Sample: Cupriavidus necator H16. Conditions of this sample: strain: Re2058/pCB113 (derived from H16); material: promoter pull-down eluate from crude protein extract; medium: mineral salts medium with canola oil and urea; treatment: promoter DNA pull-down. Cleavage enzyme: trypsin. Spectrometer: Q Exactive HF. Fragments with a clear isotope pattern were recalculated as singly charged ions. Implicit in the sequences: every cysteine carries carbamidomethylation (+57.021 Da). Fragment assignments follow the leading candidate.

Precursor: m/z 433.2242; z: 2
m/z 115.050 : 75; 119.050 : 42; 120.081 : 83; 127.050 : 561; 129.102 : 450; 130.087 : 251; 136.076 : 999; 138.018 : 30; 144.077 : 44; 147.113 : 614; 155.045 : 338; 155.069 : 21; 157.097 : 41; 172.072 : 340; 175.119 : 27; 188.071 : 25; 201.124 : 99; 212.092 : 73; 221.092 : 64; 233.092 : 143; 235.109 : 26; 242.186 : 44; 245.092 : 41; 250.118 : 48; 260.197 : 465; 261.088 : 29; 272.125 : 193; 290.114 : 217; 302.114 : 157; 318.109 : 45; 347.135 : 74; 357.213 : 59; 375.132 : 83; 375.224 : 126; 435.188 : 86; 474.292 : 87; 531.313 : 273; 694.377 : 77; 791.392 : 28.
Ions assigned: 147.113 y1, 260.197 y2, 375.224 y3, 474.292 y4, 531.313 y5, 694.377 y6, 172.072 b2, 129.102 y1-H2O, 130.087 y1-NH3, 242.186 y2-H2O, 357.213 y3-H2O, 791.392 y7-NH3, 155.045 b2-NH3, 318.109 b3-NH3, 375.132 b4-NH3, 144.077 a2, 157.097 internal-GV, 221.092 internal-YG, 272.125 internal-GVD, 435.188 internal-YGVD, 136.076 imm(Y)
Plausible peptides: {"GNYGVDIK": "near certain"}
Error: -0.3 ppm
Share of listed intensity explained: 73%
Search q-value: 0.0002
Taxon: Cupriavidus necator
Neutral mass: 864.434 Da